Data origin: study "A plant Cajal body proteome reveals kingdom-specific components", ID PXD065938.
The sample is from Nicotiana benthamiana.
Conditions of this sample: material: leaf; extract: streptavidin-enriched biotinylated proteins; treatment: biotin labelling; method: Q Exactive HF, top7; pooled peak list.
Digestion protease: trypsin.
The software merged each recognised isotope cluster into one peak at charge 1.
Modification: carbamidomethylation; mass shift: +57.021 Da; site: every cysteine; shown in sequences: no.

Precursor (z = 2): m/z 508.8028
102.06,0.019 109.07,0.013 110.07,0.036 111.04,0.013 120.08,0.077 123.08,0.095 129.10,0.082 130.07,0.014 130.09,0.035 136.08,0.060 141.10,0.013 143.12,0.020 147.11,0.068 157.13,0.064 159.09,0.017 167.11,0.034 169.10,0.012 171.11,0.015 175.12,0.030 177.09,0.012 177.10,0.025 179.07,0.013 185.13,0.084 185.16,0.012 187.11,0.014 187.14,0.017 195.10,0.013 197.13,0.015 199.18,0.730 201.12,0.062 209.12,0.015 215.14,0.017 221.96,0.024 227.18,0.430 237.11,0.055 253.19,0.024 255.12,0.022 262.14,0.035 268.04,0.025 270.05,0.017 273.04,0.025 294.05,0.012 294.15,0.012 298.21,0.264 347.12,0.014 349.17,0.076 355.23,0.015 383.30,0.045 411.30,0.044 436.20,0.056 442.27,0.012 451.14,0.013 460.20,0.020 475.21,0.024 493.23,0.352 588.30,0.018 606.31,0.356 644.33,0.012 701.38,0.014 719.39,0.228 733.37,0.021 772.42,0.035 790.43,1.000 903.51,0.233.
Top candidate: ILALLGSSDK (confidence 0.99)
PTMs: none
Precursor mass error: -0.3 ppm
Bond coverage: 9 of 9
Measured neutral mass: 1015.591 Da
Order not shown by the fragments: none
Peak labels:
y1-H2O 129.10
y1-NH3 130.09
internal-LG-CO 143.12
y1 147.11
internal-LA-CO 157.13
internal-LG 171.11
internal-LA 185.13
a2 199.18
b2 227.18
y2 262.14
b3 298.21
internal-GSSD 347.12
y3 349.17
internal-ALLG 355.23
a4 383.30
b4 411.30
y4 436.20
y5-H2O 475.21
y5 493.23
y6-H2O 588.30
y6 606.31
y7-H2O 701.38
y7 719.39
y8-H2O 772.42
y8 790.43
y9 903.51